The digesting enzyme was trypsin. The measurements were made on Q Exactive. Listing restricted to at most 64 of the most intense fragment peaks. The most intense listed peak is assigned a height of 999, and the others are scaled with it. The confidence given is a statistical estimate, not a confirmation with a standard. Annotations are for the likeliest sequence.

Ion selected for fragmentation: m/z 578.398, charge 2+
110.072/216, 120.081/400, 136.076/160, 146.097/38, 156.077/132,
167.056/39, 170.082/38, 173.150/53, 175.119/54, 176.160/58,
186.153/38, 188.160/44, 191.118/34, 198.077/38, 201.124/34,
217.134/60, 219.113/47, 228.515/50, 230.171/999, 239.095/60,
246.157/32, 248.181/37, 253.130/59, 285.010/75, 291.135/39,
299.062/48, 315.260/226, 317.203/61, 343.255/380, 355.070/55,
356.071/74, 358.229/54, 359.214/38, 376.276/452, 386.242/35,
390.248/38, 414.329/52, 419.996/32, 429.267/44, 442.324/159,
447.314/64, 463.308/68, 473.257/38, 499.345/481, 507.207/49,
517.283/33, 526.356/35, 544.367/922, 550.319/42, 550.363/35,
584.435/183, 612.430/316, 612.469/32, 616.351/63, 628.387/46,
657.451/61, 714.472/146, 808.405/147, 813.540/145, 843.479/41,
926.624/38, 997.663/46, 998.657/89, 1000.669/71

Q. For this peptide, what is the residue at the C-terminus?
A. K, lysine.

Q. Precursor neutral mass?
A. 1154.781 Da. Working: subtract the proton mass 1.00728 from the m/z, then multiply by 2.

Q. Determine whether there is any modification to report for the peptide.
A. Yes. Modification(s): a TMT 6/10/11-plex tag on the N-terminus and a TMT 6/10/11-plex tag on K7.

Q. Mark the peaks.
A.
376.276	y1 +K(+229.16)
447.314	y2 +A
544.367	y3 +P
657.451	y4 +I
714.472	y5 +G
813.540	y6 +V
343.255	b1 +(+229.16)-L
442.324	b2 +V
499.345	b3 +G
612.430	b4 +I
526.356	y3-H2O
315.260	a1
414.329	a2
584.435	a4
230.171	cleaved tag

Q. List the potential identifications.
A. (+229.16)-LVGIPAK(+229.16)
Posterior probability: 99%
Alternatives: none in contention

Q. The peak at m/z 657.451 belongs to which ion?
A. The ion y4 gives the peak at m/z 657.451; it corresponds to the last 4 residues (IPAK), charge 1+.

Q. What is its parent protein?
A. Import motor subunit, mitochondrial (SSC1, P0CS90), residues 77 to 83.

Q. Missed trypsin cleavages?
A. Count: 0.

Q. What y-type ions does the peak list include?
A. y1, y2, y3, y4, y5 and y6.